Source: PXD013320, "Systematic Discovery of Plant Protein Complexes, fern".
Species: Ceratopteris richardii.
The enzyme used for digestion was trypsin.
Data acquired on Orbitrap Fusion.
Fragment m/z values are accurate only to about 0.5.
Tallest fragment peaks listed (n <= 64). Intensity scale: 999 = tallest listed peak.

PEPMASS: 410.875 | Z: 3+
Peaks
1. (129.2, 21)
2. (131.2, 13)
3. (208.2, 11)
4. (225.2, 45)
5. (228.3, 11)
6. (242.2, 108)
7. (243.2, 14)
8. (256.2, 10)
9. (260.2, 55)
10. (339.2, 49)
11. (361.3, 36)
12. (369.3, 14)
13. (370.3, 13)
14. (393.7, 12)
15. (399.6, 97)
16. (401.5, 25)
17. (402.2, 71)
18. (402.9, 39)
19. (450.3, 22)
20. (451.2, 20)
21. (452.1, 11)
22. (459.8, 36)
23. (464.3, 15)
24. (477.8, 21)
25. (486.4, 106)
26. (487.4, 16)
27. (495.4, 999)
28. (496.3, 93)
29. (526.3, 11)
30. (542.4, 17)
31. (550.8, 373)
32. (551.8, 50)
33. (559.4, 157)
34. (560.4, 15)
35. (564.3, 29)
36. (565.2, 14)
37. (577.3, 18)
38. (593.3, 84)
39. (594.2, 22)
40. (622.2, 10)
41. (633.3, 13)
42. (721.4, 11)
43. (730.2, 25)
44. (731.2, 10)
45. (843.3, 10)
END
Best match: LQADYNHEIK
Confidence: 0.99
Mods: none; Molecular formula: C54H83N15O18; Bond coverage: 5 of 9; From protein: alanine--glyoxylate transaminase (KP509_12G065300, A0A8T2TPJ6); Position in protein: 130-139; Species: Ceratopteris richardii; Order not fixed by the main ion series: Y5-E8, I9-K10
Peak identities:
129.2 y1-H2O+
225.2 b2-NH3+
242.2 b2+
260.2 y2+
402.2 y6++
459.8 y7++
486.4 b8++ or y8-H2O++
495.4 y8++
559.4 y9++